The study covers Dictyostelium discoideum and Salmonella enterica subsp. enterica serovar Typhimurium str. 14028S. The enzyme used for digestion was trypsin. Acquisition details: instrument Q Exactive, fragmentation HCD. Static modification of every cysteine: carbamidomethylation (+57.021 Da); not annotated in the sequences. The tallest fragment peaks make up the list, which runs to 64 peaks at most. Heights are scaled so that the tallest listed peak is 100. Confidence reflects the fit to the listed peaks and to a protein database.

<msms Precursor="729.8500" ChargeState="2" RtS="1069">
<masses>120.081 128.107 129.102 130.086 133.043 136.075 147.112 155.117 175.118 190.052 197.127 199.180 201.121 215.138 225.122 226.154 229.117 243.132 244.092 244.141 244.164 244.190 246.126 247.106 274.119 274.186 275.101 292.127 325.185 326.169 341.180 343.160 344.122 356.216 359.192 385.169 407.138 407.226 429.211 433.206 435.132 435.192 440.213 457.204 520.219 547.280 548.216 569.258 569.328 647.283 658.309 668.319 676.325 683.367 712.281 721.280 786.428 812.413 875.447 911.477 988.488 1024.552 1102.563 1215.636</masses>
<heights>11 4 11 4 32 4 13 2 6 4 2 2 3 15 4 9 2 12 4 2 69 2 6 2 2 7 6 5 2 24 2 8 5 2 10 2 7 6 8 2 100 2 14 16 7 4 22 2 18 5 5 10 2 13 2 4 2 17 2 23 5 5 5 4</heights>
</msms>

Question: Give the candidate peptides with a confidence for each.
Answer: (pyro)-QYCIVENPIDPK
Match probability: 0.99
Close rivals: none

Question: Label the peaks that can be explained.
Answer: y1-H2O at 129.102, y1-NH3 at 130.086, Imm-C(cam) at 133.043, Imm-Y at 136.075, y1 at 147.112, int VE-CO at 201.121, y2-H2O at 226.154, int VE at 229.117, int EN at 244.092, y2 at 244.164, int CI-CO at 246.126, a2 at 247.106, int CI at 274.119, b2 at 275.101, int NPI at 325.185, int PID at 326.169, y3-H2O at 341.180, int VEN at 343.160, y3 at 359.192, a3 at 407.138, b3 at 435.132, int VENP at 440.213, a4 at 520.219, b4 at 548.216, y5 at 569.328, b5 at 647.283, y6 at 683.367, y7 at 812.413, y8 at 911.477

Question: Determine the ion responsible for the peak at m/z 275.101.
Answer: m/z 275.101 is b2: the first 2 residues (QY), charge 1+.

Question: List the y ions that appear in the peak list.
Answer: y1, y2, y3, y5, y6, y7 and y8.